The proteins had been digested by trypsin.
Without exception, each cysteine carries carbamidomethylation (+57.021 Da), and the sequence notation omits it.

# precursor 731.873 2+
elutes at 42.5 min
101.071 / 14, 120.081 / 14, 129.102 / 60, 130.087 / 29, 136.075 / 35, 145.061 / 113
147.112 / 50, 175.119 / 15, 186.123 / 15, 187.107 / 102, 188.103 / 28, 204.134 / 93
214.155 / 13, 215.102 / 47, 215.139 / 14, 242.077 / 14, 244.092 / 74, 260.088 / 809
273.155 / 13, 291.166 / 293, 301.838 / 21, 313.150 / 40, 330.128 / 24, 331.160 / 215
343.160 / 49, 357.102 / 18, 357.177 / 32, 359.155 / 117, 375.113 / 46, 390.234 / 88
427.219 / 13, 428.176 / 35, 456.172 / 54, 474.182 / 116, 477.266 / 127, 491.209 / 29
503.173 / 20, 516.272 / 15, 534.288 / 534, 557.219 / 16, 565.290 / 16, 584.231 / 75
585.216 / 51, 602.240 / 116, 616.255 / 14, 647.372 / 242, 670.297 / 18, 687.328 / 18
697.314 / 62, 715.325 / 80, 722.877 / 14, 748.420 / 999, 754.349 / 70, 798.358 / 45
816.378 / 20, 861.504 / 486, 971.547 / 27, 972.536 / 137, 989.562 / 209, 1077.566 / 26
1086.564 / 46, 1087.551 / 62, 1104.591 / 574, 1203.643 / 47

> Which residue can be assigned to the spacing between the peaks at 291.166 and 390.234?
Here the gap is 99.068, a match for valine (V) with its residue mass of 99.068.

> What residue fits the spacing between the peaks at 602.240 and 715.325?
It works out to 113.085, which fits leucine or isoleucine (L/I) (residue mass 113.084).

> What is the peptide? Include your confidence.
SGDVDQITIGSVSGK (near certain)

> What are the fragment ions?
147.112,y(1)
204.134,y(2)
291.166,y(3)
390.234,y(4)
477.266,y(5)
534.288,y(6)
647.372,y(7)
748.420,y(8)
861.504,y(9)
989.562,y(10)
1104.591,y(11)
145.061,b(2)
260.088,b(3)
359.155,b(4)
474.182,b(5)
602.240,b(6)
715.325,b(7)
816.378,b(8)
129.102,y(1)-H2O
130.087,y(1)-NH3
186.123,y(2)-H2O
187.107,y(2)-NH3
273.155,y(3)-H2O
516.272,y(6)-H2O
971.547,y(10)-H2O
972.536,y(10)-NH3
242.077,b(3)-H2O
456.172,b(5)-H2O
584.231,b(6)-H2O
585.216,b(6)-NH3
697.314,b(7)-H2O
798.358,b(8)-H2O
331.160,a(4)
687.328,a(7)
215.102,internal DV
215.139,internal IT
244.092,internal DQ
330.128,internal DVD
343.160,internal VDQ
357.177,internal DQI
101.071,imm Q

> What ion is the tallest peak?
The peak at m/z 748.420 is assigned to y(8), which represents the last 8 residues (TIGSVSGK), charge 1+.